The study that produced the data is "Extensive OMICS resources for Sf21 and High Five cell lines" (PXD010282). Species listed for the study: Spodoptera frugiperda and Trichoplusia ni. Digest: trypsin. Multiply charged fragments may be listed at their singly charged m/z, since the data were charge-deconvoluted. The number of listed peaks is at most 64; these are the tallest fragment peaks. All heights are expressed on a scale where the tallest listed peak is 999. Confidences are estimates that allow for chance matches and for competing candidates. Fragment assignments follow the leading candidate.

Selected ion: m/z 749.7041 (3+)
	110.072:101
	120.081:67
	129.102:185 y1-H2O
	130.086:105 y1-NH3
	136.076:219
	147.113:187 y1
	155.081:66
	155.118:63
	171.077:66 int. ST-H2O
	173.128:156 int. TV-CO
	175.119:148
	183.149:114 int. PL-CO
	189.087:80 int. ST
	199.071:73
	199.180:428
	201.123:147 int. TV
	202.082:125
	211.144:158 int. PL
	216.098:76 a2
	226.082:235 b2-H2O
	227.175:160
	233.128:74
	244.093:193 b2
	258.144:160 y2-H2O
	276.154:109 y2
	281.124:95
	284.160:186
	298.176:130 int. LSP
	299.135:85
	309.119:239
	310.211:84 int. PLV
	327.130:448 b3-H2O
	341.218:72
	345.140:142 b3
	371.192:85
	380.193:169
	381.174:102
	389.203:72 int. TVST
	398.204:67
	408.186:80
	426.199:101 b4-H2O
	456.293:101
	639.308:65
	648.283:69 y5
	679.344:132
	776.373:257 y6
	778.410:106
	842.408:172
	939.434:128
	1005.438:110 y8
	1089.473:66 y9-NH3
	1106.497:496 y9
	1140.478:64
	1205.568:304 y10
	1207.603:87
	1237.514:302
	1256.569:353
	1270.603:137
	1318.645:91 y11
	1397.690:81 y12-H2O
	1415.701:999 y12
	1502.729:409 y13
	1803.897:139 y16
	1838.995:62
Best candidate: ENTVSTLSPLVTNDKNEEEK
Chance of being right: 99%
Modified residues: none | Elemental formula: C93H155N25O39 | Calculated monoisotopic mass: 2246.0914 Da | Share of listed intensity explained: 57% | Bond coverage: 13 of 19 | Observed mass: 2246.090 Da